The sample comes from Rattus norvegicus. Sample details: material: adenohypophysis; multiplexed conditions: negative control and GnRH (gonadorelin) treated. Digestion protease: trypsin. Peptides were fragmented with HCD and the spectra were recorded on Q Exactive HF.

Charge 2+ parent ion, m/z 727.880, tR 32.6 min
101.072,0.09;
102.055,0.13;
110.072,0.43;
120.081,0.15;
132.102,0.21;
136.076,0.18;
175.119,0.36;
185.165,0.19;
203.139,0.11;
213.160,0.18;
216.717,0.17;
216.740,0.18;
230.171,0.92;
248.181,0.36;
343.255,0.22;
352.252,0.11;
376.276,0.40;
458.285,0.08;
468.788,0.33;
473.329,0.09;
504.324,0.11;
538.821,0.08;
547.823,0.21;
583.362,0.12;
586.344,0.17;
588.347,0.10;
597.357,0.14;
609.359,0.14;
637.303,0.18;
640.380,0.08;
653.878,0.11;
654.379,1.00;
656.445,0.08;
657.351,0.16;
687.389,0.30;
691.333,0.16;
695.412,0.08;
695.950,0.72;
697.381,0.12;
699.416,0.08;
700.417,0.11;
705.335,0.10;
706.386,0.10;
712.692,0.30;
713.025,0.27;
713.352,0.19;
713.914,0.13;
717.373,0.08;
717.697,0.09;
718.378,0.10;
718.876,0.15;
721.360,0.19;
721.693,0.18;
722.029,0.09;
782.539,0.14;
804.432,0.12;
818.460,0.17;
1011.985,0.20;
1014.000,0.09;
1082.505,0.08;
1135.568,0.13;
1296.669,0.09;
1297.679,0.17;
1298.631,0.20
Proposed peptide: (+229.16)-YEDGMTVGVVR
Confidence in the match: 90%
Formula: C60[13C]4H104N15[15N]O20S
Calculated mass: 1453.7438 Da
Matched intensity: 17%
Bond coverage: 3 of 10
Protein match: Fibulin-1 (Fbln1, D3ZQ25)
Residues whose order the peaks leave open: Y1-D3, G4-G8
Ion assignments: Imm-E (102.06), Imm-Y (136.08), y1 (175.12), whole tag (230.17), b3 (637.30), precursor-H2O²⁺ (718.88), y8 (818.46), b8 (1082.51)